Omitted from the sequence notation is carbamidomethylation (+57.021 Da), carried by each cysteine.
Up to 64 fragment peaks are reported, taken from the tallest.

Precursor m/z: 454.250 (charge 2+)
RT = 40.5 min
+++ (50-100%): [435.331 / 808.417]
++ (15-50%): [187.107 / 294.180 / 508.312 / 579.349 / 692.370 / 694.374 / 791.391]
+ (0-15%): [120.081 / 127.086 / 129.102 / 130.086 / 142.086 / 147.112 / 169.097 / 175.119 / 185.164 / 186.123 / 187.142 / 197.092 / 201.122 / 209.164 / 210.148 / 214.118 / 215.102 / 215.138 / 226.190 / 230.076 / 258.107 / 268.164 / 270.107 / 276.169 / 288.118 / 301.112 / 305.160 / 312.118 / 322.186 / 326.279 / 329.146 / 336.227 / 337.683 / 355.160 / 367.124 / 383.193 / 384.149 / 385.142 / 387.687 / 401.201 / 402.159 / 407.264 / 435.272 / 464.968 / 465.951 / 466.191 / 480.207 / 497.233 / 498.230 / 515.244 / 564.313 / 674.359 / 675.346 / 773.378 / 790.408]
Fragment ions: 147.112 -> y1 +K, 294.180 -> y2 +F, 407.264 -> y3 +I, 508.312 -> y4 +T, 579.349 -> y5 +A, 694.374 -> y6 +D, 808.417 -> y7 +N, 214.118 -> b2 +VN, 329.146 -> b3 +D, 129.102 -> y1-18, 130.086 -> y1-17, 276.169 -> y2-18, 790.408 -> y7-18, 791.391 -> y7-17, 197.092 -> b2-17, 312.118 -> b3-17, 186.123 -> a2, 270.107 -> internal DAT-18, 288.118 -> internal DAT, 301.112 -> internal NDA, 401.201 -> internal DATI, 402.159 -> internal NDAT, 120.081 -> immonium F
Sequences that fit:
  VNDATIFK | high
Elemental formula: C41H66N10O13 | Intensity explained: 44% | Protein: Cullin-5 (CUL5, Q93034) | Protein positions: 377-384 | Species: Homo sapiens | Measured neutral mass: 906.485 Da

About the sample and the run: Source species: Homo sapiens. MS/MS fragmentation: HCD.